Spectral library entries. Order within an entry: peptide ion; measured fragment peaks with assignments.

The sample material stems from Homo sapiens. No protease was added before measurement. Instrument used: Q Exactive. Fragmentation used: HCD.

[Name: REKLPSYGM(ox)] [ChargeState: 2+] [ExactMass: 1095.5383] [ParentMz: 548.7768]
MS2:
86.097, 13 <immonium L/I>; 87.045, 9; 89.060, 28; 97.071, 4; 102.056, 3 <immonium E>;
104.071, 4; 110.072, 5; 122.082, 6; 129.103, 6; 131.070, 4;
132.102, 6; 133.086, 44; 136.076, 13 <immonium Y>; 137.060, 5; 159.077, 16 <y2-CH4SO>;
166.053, 38 <y1>; 175.096, 5; 177.112, 17; 181.086, 11; 185.092, 4 <internal PS>;
189.087, 4; 203.139, 3; 217.082, 4; 221.138, 5; 223.075, 36 <y2>;
225.112, 9; 243.134, 4; 267.109, 3; 269.139, 4; 283.175, 6;
293.211, 13; 331.174, 3; 337.235, 5; 356.209, 3 <b6 2+>; 386.137, 12 <y3>;
414.246, 7 <b3>; 419.228, 33; 423.745, 19; 428.738, 4 <b7-H2O 2+>; 437.744, 19 <b7 2+>;
452.256, 9; 466.255, 11 <b8 2+>; 475.253, 4; 484.228, 7; 499.335, 9 <a4>;
503.267, 4; 506.225, 6 <y5-CH4SO>; 507.774, 6; 508.265, 3; 509.321, 8 <b4-H2O>;
516.778, 100 <precursor-CH4SO 2+>; 527.331, 41 <b4>; 531.353, 24; 539.773, 18 <precursor-H2O 2+>; 570.223, 33 <y5>;
624.381, 5 <b5>; 693.408, 12 <b6-H2O>; 694.400, 4 <b6-NH3>; 711.410, 9 <b6>; 804.413, 3;
811.405, 3 <y7>; 846.479, 12 <a7>; 874.476, 24 <b7>; 931.497, 21 <b8>
END
Assignment confidence: 99%

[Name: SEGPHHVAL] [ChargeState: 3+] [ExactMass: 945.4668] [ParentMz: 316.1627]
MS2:
70.029, 2; 70.066, 4 <immonium P>; 72.082, 86 <immonium V>; 84.045, 4 <immonium E-H2O>; 84.081, 10;
86.097, 100 <immonium L/I>; 87.045, 5; 89.060, 8; 102.055, 7 <immonium E>; 102.092, 7;
103.039, 6; 104.071, 3; 110.072, 9 <immonium H>; 121.065, 8; 122.081, 5;
126.055, 4; 129.102, 17; 132.102, 46 <y1>; 133.086, 7; 141.066, 4;
154.050, 6; 157.133, 3; 159.076, 5 <internal EG-CO>; 165.091, 5; 171.077, 5;
173.093, 3; 175.096, 4; 187.071, 2 <internal EG>; 189.087, 22 <a2>; 193.624, 3;
203.139, 10 <y2>; 214.144, 54; 217.082, 11 <b2>; 234.680, 3; 286.159, 6;
298.158, 5; 300.159, 5; 306.155, 4; 309.142, 3; 314.136, 2 <b6-H2O 2+>;
320.153, 4; 323.141, 12 <b6 2+>; 355.674, 3; 358.678, 17; 364.676, 4;
365.704, 5 <y7 2+>; 372.673, 5 <b7 2+>; 376.228, 3; 376.557, 5; 394.195, 3;
401.203, 2; 408.196, 3 <b8 2+>; 414.233, 4; 421.219, 3 <y8-H2O 2+>; 429.200, 6 <internal GPHH>;
432.280, 4; 500.268, 2; 508.216, 3 <b5>; 528.268, 5; 540.232, 5;
599.305, 7; 617.277, 6 <a6>; 627.264, 5 <b6-H2O>; 645.274, 26 <b6>
END
Assignment confidence: 99%

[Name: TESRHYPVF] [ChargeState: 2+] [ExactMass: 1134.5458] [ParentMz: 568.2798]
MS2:
84.045, 9 <immonium E-H2O>; 84.081, 16; 86.097, 48; 87.045, 5; 89.060, 18;
101.071, 6; 102.055, 10 <immonium E>; 102.092, 10; 104.071, 11; 110.072, 10 <immonium H>;
120.081, 30 <immonium F>; 121.065, 5; 122.081, 14; 123.117, 5; 129.102, 28;
132.102, 13; 133.086, 17; 136.076, 21 <immonium Y>; 147.102, 8; 165.091, 6;
166.054, 4; 166.086, 8 <y1>; 169.134, 29; 173.092, 5; 177.112, 6;
189.087, 5; 197.129, 56; 201.088, 8; 201.123, 5; 203.103, 5 <a2>;
215.139, 10; 217.082, 7; 231.097, 7 <b2>; 240.135, 4; 242.150, 5;
243.134, 16; 249.123, 13; 254.150, 5; 263.139, 7; 277.118, 11;
294.181, 4; 313.098, 4; 362.208, 13 <y3>; 368.352, 5; 371.229, 100;
373.682, 6; 387.680, 19 <b6 2+>; 393.251, 5; 436.206, 25 <b7 2+>; 446.238, 7;
447.750, 5; 471.744, 16; 485.741, 24 <b8 2+>; 494.164, 4; 503.266, 4;
512.266, 11; 559.272, 5 <precursor-H2O 2+>; 559.804, 5; 560.293, 5; 611.289, 10 <b5>;
746.354, 7 <a6>; 774.350, 35 <b6>; 894.492, 4; 905.463, 5 <y7>
END
Assignment confidence: 99%

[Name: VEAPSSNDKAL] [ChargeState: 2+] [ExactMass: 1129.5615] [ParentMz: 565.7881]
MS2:
84.045, 5 <immonium E-H2O>; 84.081, 11 <immonium K-NH3>; 86.097, 30 <immonium L/I>; 87.045, 5; 89.060, 16;
101.071, 5; 102.055, 9 <immonium E>; 104.071, 7; 110.072, 8; 120.081, 6;
121.065, 4; 122.081, 8; 129.102, 23; 132.102, 12 <y1>; 133.086, 13;
136.076, 9; 141.102, 4 <internal AP-CO>; 165.091, 4; 166.053, 3; 169.097, 4 <internal AP>;
173.092, 5 <internal EA-CO>; 177.112, 5; 189.087, 7; 201.088, 4 <internal EA>; 201.123, 45 <a2>;
203.139, 6 <y2>; 215.139, 7; 217.082, 6; 217.117, 4; 229.118, 100 <b2>;
243.133, 5; 262.165, 9; 277.216, 5; 300.155, 24 <b3>; 331.233, 4 <y3>;
350.668, 4; 416.214, 48 <y8 2+>; 451.733, 24 <y9 2+>; 477.784, 3; 487.260, 8;
501.193, 8 <internal PSSND>; 501.254, 11; 524.756, 5; 528.849, 13; 534.272, 3;
546.856, 12; 547.851, 6; 548.848, 4; 556.802, 4; 560.303, 4 <y5>;
590.304, 15; 629.290, 9 <internal PSSNDK>; 643.352, 4; 647.338, 6 <y6>; 682.314, 4;
700.326, 14; 734.367, 12 <y7>; 771.360, 7; 772.374, 3; 831.420, 55 <y8>;
884.444, 3 <y9-H2O>; 887.426, 5; 902.458, 34 <y9>; 1031.504, 5 <y10>
END
Assignment confidence: 99%

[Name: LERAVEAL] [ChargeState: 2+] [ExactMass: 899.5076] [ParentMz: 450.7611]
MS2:
70.066, 9; 71.086, 3; 72.082, 25 <immonium V>; 73.066, 2; 74.061, 4;
84.045, 7 <immonium E-H2O>; 84.081, 10; 85.102, 3; 86.097, 100 <immonium L/I>; 87.045, 5;
89.060, 15; 90.056, 2; 97.065, 3; 99.045, 3; 102.055, 11 <immonium E>;
104.071, 13; 110.072, 3; 118.087, 5; 120.081, 8; 122.081, 19;
123.117, 3; 129.102, 14; 132.102, 67 <y1>; 133.086, 11; 136.076, 4;
147.102, 2; 157.134, 4; 159.077, 3; 173.092, 7 <internal EA-CO>; 177.088, 3;
177.113, 3; 189.087, 5; 201.087, 7 <internal EA>; 201.124, 3 <internal VE-CO>; 203.139, 25 <y2>;
215.139, 5 <a2>; 217.082, 5; 229.118, 4 <internal VE>; 231.098, 3; 243.132, 3 <b2>;
271.177, 5; 334.071, 4; 349.692, 5 <b6 2+>; 371.219, 3; 385.216, 3 <b7 2+>;
399.235, 3 <b3>; 420.806, 4; 428.265, 3; 445.913, 3; 470.271, 3 <b4>;
477.803, 3; 541.350, 5 <a5>; 569.341, 14 <b5>; 584.381, 3; 585.295, 4;
656.335, 5; 658.394, 3 <y6>; 670.388, 6 <a6>; 684.354, 3; 698.383, 48 <b6>;
741.426, 8 <a7>; 751.414, 3 <b7-H2O>; 769.420, 38 <b7>; 787.433, 3 <y7>
END
Assignment confidence: 99%